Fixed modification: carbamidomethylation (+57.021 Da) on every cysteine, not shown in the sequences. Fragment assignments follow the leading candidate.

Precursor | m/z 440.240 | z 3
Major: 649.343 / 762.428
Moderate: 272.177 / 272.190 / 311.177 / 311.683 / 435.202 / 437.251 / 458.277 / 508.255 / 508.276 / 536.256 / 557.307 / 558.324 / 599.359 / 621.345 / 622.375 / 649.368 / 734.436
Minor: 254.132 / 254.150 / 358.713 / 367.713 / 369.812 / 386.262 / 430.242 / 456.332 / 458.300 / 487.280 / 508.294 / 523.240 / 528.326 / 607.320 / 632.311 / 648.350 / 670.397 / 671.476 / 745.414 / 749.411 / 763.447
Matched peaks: 272.177 (y2 +PR), 557.307 (y5 +VAD), 670.397 (y6 +L), 435.202 (b3 +YDR), 536.256 (b4 +T), 649.343 (b5 +L), 762.428 (b6 +L), 632.311 (b5-NH3), 745.414 (b6-NH3), 621.345 (a5), 734.436 (a6)
Peptide call: YDRTLLVADPR
Posterior probability: 90%
Formula: C58H95N17O18; Theoretical neutral mass: 1317.7041 Da; Intensity explained: 54%; Backbone bonds with an ion: 5 of 10; Neutral mass: 1317.698 Da; Order taken from the database: Y1-R3, V7-D9, P10-R11

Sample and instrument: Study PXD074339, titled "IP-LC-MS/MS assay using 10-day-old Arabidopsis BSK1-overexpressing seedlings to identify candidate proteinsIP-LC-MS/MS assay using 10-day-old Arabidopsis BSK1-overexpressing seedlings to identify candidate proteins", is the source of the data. The sample comes from Arabidopsis thaliana. Sample details: material: seedlings; time: 10 days; extract: anti-GFP immunoprecipitation. The enzyme used for digestion was trypsin. The peptide ions were fragmented by CID; the mass spectrometer was timsTOF Pro.